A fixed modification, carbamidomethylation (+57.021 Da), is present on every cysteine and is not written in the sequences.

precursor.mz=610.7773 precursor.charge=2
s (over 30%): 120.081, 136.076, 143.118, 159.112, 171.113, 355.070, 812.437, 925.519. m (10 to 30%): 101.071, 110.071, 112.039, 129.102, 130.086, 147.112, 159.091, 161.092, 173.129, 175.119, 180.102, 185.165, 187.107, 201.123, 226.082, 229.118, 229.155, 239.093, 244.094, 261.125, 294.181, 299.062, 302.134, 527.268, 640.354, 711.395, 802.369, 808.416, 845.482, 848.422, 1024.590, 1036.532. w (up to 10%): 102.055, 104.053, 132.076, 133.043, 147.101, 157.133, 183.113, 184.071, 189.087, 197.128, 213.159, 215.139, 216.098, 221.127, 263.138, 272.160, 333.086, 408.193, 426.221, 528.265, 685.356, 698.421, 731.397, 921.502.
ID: [Acetyl]-SNEYDYLFK
Est. probability: 99%
Lower-ranked matches: none
Error: +0.3 ppm
Intensity explained: 20%
Cleavages seen: 5 of 8
Marked peaks: y1 (147.112), y2 (294.181), y5 (685.356), y6 (848.422), b2 (244.094), y1-H2O (129.102), y1-NH3 (130.086), b2-H2O (226.082), a1 (102.055), a2 (216.098), immonium F (120.081), immonium Y (136.076)
Apparently also in the isolation window: AVTSGDCLVITALTHNR (3+, m/z 609.99): b2 (171.113), y1 (175.119), b3 (272.160), y3 (426.221), y4 (527.268), y5 (640.354), y7 (812.437), y8 (925.519), y9 (1024.590)

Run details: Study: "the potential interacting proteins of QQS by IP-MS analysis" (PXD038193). Organism(s): Arabidopsis thaliana. Sample conditions: material: anthers; time: flower stage 12-15; genotype: QQS overexpression (35S:QQS-GFP); extract: anti-GFP immunoprecipitation. The proteins underwent trypsin digestion. Acquisition: HCD on LTQ.